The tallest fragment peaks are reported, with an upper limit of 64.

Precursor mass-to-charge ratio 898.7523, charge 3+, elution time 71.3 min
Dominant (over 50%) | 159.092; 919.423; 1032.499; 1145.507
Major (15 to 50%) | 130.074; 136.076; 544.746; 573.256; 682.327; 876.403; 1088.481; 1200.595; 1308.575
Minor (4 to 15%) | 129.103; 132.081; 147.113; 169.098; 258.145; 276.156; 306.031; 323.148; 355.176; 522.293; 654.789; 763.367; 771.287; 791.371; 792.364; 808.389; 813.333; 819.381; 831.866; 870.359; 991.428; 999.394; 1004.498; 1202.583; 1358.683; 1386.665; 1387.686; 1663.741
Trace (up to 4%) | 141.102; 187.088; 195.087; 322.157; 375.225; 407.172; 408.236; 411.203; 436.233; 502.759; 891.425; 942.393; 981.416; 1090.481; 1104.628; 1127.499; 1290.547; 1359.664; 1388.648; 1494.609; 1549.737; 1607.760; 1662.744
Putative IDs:
- [Gln->pyro-Glu]-QLWWGHQIPAWYGPDGHC[Carbamidomethyl]FVEK (prob. 99%)
Molecular formula: C129H168N32O31S; Calculated monoisotopic mass: 2693.2274 Da; Source protein: Valine--tRNA ligase (valS, Q57DG5); Residues: 432-453
Fragment assignments: 129.103: y1-H2O, 136.076: Imm-Y, 141.102: internal-PA-CO, 147.113: y1, 159.092: Imm-W, 169.098: internal-PA, 195.087: internal-GH, 258.145: y2-H2O, 276.156: y2, 323.148: internal-GHQ, 355.176: internal-PAW, 375.225: y3, 407.172: internal-WYG, 411.203: b3, 436.233: internal-GHQI, 522.293: y4, 544.746: y9²⁺, 573.256: y10²⁺, 654.789: y11²⁺, 682.327: y5, 763.367: a6, 791.371: b6, 819.381: y6, 831.866: y14²⁺, 876.403: y7, 891.425: a7, 919.423: b7, 991.428: y8, 1032.499: b8, 1088.481: y9, 1127.499: y10-H2O, 1145.507: y10, 1200.595: b10, 1290.547: y11-H2O, 1308.575: y11, 1358.683: a11, 1386.665: b11, 1549.737: b12, 1662.744: y14, 1663.741: y14 M+1

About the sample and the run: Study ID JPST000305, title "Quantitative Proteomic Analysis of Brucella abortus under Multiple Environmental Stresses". The sample comes from Brucella abortus. Conditions of this sample: strain: 104-M; material: cells. enzyme=trypsin. MS used: Q Exactive.